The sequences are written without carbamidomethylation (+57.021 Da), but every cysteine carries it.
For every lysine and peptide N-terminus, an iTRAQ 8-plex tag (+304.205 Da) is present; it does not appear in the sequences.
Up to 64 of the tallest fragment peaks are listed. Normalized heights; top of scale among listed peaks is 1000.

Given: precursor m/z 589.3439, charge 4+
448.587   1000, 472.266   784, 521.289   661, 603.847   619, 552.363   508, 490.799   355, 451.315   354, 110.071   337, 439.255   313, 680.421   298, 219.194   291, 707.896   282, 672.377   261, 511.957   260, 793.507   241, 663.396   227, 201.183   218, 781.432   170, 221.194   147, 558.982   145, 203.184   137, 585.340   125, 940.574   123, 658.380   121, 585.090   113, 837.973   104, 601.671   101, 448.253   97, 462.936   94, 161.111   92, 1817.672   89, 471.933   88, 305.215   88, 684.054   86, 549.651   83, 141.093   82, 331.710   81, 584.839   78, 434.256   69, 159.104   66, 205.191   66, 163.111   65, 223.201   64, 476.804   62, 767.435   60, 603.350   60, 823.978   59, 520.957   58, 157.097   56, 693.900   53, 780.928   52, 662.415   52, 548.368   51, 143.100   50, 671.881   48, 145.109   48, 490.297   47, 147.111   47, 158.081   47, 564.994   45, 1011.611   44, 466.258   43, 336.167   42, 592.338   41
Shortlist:
#1 ENKPEHAFLQTK, probability 99%
Mods: only the fixed ones
Chemical formula: C85[13C]21H172N27[15N]3O29
Precursor mass error: -2.4 ppm
Explained intensity: 68%
Order taken from the database: N2-K3, P4-E5
Fragment assignments:
ion	m/z
b6(3+)	448.587
b7(3+)	472.266
b8(3+)	521.289
b5(2+)	603.847
y2	552.363
b3(2+)	490.799
y1	451.315
Imm-H	110.071
y3	680.421
b7(2+)	707.896
b6(2+)	672.377
y4	793.507
y3-NH3	663.396
b8(2+)	781.432
b9(3+)	558.982
precursor-NH3(4+) M+1	585.340
y5	940.574
precursor-NH3(4+)	585.090
b9(2+)	837.973
b10(3+)	601.671
tag ion	305.215
y3-H2O(2+)	331.710
precursor-H2O(4+)	584.839
b1	434.256
y3-H2O	662.415
y6	1011.611

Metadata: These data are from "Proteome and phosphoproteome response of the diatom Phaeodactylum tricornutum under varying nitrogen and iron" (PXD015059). The sample comes from Phaeodactylum tricornutum. Sample conditions: material: cells; fraction: fraction 3. Spectra were acquired on LTQ Orbitrap Velos.